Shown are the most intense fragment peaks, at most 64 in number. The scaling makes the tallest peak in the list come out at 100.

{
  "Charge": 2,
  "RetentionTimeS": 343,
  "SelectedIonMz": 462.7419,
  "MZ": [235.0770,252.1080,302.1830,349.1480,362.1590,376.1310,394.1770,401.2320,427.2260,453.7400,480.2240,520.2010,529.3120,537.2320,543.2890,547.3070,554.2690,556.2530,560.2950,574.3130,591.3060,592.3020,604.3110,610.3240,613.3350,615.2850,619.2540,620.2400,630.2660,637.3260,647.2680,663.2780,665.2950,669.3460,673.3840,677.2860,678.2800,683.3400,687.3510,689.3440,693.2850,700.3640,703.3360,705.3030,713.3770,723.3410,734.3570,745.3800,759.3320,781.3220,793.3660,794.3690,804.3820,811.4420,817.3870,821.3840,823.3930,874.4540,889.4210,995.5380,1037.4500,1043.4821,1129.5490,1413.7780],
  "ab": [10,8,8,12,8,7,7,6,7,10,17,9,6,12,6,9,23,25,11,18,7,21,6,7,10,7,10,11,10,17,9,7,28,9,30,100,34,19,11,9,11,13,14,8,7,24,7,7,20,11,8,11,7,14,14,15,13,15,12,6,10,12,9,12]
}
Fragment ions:
ion	m/z
y5	574.3130
y6 +V	673.3840
b2 +NH	252.1080
b4 +VE	480.2240
b5 +G	537.2320
b6 +Q	665.2950
b2-NH3	235.0770
b5-NH3	520.2010
precursor-H2O++	453.7400
Proposed peptide: NHVEGQKL
Confidence: very strong, 99%
Modifications: none | Chemical formula: C39H65N13O13 | Theoretical neutral mass: 923.4825 Da | Precursor error: -14.3 ppm | Matched intensity: 16% | Cleavages seen: 5 of 7 | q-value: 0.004 | From protein: Cytoplasmic dynein 1 heavy chain 1 (DYNC1H1, Q14204) | Location: 675-682 | Measured neutral mass: 923.469 Da

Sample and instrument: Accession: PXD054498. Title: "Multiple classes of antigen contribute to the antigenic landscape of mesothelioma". The sample was sourced from Homo sapiens. The sample: material: pleural effusion cells; clinical group: epithelioid malignant pleural mesothelioma; extract: HLA class I peptides (W6/32 immunoprecipitation). The peptides under study were measured in the absence of a protease digestion step. The instrument used was Bruker Daltonics timsTOF series.